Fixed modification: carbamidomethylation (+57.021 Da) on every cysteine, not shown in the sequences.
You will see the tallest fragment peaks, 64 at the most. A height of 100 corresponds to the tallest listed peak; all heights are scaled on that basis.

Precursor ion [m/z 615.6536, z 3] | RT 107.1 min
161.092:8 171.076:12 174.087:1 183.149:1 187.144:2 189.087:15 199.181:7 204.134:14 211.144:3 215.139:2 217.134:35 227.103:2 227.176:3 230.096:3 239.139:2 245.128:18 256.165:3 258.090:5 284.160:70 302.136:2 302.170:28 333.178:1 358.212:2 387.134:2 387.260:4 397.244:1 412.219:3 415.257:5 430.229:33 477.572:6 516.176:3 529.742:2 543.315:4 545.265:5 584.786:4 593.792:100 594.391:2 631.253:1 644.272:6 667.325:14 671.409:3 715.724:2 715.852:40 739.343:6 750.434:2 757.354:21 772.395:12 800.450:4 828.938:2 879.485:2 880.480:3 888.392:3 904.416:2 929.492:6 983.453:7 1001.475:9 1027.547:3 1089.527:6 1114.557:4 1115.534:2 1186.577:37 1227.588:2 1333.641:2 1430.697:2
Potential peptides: {"STLLPFPCEEKIPEGK": "99%"}
Modified residues: only the fixed ones
Calculated monoisotopic mass: 1843.9390 Da
Intensity explained: 90%
Backbone bonds with an ion: 13 of 15
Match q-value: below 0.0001
Source protein: CinA C-terminal domain-containing protein (aq_1996, O67801)
Location: 2-17
Protein's organism: Aquifex aeolicus
Order not fixed by the main ion series: S1-T2, G15-K16
Fragment ions:
204.134 → y(2)
333.178 → y(3)
430.229 → y(4)
543.315 → y(5)
671.409 → y(6)
800.450 → y(7)
929.492 → y(8)
1089.527 → y(9)
545.265 → y(9)++
1186.577 → y(10)
593.792 → y(10)++
1333.641 → y(11)
667.325 → y(11)++
1430.697 → y(12)
715.852 → y(12)++
772.395 → y(13)++
828.938 → y(14)++
189.087 → b(2)
302.170 → b(3)
415.257 → b(4)
412.219 → y(4)-H2O
584.786 → y(10)-H2O++
171.076 → b(2)-H2O
284.160 → b(3)-H2O
397.244 → b(4)-H2O
161.092 → a(2)
387.260 → a(4)
183.149 → internal-LP-CO
187.144 → internal-TL-CO
199.181 → internal-LL-CO
211.144 → internal-LP
215.139 → internal-TL
217.134 → internal-PF-CO
227.103 → internal-PE
227.176 → internal-LL
230.096 → internal-PC-CO
245.128 → internal-PF
258.090 → internal-PC
358.212 → internal-LPF
387.134 → internal-PCE
516.176 → internal-PCEE
631.253 → internal-PFPCE
644.272 → internal-PCEEK
757.354 → internal-PCEEKI

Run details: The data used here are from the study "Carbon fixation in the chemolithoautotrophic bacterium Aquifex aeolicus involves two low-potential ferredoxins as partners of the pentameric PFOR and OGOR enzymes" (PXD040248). Taxon: Aquifex aeolicus. Sample conditions: strain: VF5; material: cells; medium: SME mineral medium with H2/CO2 and thiosulfate; time: late exponential phase; extract: soluble fraction. For digestion, trypsin was used. Setup: Q Exactive, HCD.